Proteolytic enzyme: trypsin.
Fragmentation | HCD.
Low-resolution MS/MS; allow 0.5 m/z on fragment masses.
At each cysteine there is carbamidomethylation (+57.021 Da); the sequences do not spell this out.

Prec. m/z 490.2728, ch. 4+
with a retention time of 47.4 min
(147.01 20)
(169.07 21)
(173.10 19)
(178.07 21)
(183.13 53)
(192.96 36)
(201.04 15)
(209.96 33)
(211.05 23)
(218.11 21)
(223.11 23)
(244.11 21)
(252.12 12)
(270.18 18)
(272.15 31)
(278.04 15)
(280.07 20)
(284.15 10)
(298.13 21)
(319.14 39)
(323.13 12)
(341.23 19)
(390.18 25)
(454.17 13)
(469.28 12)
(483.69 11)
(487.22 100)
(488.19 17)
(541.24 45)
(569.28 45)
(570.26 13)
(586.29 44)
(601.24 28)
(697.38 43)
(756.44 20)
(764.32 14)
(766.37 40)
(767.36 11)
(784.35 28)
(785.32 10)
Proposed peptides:
  RDPSLKPLSISYNPATAK - 99%
Modified residues: none | Chemical formula: C87H144N24O27 | Calculated monoisotopic mass: 1957.0633 Da | Mass error: -0.6 ppm | Backbone bonds with an ion: 11 of 17 | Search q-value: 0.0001 | Neutral mass: 1957.062 Da
Peak assignments: 487.22 y5 | 569.28 b5 | 697.38 b6 | 766.37 a7 | 319.14 y3 | 272.15 b2 | 601.24 y6 | 390.18 y4 | 244.11 a2 or y5²⁺ | 218.11 y2 | 147.01 y1 | 341.23 a3 | 488.19 y5 iso1 | 201.04 y2-NH3 | 764.32 y7 | 454.17 b8²⁺ | 570.26 b5 iso1